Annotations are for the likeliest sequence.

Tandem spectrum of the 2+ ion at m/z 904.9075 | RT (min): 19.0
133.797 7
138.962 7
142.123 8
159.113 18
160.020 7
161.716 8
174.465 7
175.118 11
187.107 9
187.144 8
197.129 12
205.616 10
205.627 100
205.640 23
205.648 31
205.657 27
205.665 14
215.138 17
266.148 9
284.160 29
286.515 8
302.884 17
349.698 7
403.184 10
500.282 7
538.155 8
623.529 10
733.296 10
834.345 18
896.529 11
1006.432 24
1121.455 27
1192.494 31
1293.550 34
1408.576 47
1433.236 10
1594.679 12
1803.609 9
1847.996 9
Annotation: no assignments
Top hit: unknown

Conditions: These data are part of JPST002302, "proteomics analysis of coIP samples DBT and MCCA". The sample under study is from Mus musculus. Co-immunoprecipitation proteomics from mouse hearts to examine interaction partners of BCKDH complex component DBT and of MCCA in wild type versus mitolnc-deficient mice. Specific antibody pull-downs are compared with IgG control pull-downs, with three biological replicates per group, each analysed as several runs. Experimental condition: treatment: IgG control pull-down. The digest was prepared with trypsin. Setup: Q Exactive, HCD.